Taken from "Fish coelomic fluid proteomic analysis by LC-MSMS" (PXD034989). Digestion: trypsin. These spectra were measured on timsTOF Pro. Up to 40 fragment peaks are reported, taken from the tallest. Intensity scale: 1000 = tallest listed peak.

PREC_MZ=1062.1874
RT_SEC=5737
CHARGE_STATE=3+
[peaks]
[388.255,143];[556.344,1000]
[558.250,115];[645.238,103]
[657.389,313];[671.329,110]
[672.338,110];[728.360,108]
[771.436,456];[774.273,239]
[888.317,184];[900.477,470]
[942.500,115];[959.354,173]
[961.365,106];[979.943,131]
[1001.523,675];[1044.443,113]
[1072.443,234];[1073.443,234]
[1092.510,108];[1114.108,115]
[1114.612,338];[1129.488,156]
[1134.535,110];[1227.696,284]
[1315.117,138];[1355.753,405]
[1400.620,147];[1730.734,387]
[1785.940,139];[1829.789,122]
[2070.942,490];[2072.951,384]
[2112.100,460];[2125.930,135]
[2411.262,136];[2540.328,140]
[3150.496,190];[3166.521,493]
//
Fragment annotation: 388.255 is y3, 556.344 is y5, 645.238 is b5, 657.389 is y6, 771.436 is y7, 774.273 is b6, 888.317 is b7, 900.477 is y8, 942.500 is y17++, 959.354 is b8, 1001.523 is y9, 1044.443 is a9, 1072.443 is b9, 1073.443 is b9 13C, 1114.612 is y10, 1227.696 is y11, 1355.753 is y12, 1400.620 is b13, 1730.734 is b16, 1829.789 is b17, 2070.942 is b19, 2411.262 is y23, 2540.328 is y24
Possible peptides:
1) YSC(cam)YAENALGTAVSNEVQLITENTPALQK - 99%
Chemical formula: C137H218N36O49S
Calculated monoisotopic mass: 3183.5394 Da
From protein: Neural cell adhesion molecule L1 (l1cama, A0A8K9X6J6)
Location: 133-161
Observed mass: 3183.540 Da